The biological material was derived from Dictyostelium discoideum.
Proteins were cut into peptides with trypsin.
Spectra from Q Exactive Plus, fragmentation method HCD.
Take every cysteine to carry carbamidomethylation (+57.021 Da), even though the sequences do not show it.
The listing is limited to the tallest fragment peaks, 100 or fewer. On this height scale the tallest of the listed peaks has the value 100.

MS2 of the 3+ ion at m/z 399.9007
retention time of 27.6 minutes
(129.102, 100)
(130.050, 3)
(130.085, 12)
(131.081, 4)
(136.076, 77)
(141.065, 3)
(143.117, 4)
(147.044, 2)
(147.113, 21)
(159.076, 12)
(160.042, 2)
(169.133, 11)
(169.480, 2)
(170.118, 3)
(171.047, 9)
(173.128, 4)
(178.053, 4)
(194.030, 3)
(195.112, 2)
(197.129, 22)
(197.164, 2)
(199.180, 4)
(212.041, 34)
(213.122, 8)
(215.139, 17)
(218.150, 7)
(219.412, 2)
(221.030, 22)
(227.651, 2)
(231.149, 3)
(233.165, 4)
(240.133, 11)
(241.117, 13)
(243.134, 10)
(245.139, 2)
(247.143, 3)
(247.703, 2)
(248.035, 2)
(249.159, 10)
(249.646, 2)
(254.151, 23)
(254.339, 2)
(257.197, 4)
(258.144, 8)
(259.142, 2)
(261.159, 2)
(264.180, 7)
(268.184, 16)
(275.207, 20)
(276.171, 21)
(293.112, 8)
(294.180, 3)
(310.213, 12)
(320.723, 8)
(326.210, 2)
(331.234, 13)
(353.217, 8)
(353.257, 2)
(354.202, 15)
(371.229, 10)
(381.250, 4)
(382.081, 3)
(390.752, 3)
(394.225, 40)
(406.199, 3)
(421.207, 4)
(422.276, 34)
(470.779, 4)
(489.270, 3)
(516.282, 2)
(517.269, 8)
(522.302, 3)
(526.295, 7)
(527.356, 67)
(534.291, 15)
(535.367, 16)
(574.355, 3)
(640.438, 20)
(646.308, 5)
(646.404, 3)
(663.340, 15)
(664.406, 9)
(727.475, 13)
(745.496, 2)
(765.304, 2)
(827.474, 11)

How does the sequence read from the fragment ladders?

The precursor ion at m/z 399.9007 carries charge 3+, so its neutral mass is 1196.680 Da.

y ladder from the C-terminus, baseline water + proton = 19.018:
y1 147.113: +128.095 = K
y2 275.207: +128.094 = K
y3 422.276: +147.069 = F
y4 535.367: +113.091 = L/I
y5 664.406: +129.039 = E
y6 827.474: +163.068 = Y
Remaining mass between the last y ion and MH+: 370.21 = a stretch that the mass alone does not identify

b series read N-terminus first; origin at a proton (1.007):
b2 258.144: +257.137 = a gap consistent with E + K, or R + T
b3 371.229: +113.085 = L/I
b4 534.291: +163.062 = Y
b5 663.340: +129.049 = E

From these steps alone: {257.137}LYELFKK. Any L could be I.

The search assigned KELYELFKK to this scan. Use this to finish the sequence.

KE weighs 257.138, for the gap of 257.137.
The whole peptide comes to 1196.681 Da, against 1196.680 measured.

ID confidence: 99%
Annotated peaks: y1-H2O at 129.102; y1-NH3 at 130.085; Imm-Y at 136.076; y1 at 147.113; internal EL-CO at 215.139; internal LF-CO at 233.165; b2-H2O at 240.133; b2-NH3 at 241.117; internal EL at 243.134; y2-H2O at 257.197; b2 at 258.144; internal LF at 261.159; y4²⁺ at 268.184; y2 at 275.207; internal FK at 276.171; internal YE at 293.112; b3-H2O at 353.217; b3-NH3 at 354.202; b3 at 371.229; prec-NH3³⁺ at 394.225; internal ELY at 406.199; y3 at 422.276; y7²⁺ at 470.779; b4-H2O at 516.282; b4-NH3 at 517.269; b8²⁺ at 526.295; b4 at 534.291; y4 at 535.367; b5-NH3 at 646.308; y5-H2O at 646.404; b5 at 663.340; y5 at 664.406; y6 at 827.474